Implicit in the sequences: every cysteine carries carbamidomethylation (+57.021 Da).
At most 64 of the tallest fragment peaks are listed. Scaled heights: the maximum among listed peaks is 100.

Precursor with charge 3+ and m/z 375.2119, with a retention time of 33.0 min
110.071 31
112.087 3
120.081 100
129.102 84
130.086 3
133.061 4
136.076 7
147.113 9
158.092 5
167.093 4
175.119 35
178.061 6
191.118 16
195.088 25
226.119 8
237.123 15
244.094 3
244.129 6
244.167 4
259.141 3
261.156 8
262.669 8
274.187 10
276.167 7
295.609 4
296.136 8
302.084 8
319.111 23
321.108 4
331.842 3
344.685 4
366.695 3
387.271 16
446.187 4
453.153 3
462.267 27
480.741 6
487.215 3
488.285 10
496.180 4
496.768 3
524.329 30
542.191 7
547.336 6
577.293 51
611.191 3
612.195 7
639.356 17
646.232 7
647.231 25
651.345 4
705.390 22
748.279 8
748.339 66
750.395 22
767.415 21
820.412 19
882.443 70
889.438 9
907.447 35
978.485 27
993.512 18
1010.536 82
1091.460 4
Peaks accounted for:
* 175.119 = y1+
* 274.187 = y2+
* 387.271 = y3+
* 524.329 = y4+
* 262.669 = y4++
* 639.356 = y5+
* 767.415 = y6+
* 882.443 = y7+
* 1010.536 = y8+
* 158.092 = y1-NH3+
* 750.395 = y6-NH3+
* 993.512 = y8-NH3+
* 496.768 = y8-H2O++
* 487.215 = int(KDQD)
* 496.180 = int(DQDH)
* 110.071 = immonium H
* 112.087 = immonium R-NH3
Best match: IKDQDHLVR, probability 50%; alternatively LKDQDHLVR, probability 50%
Measured neutral mass: 1122.614 Da

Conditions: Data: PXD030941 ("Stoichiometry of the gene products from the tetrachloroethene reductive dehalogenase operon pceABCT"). Proteolysis was carried out with trypsin. Which instrument? Orbitrap Exploris 480.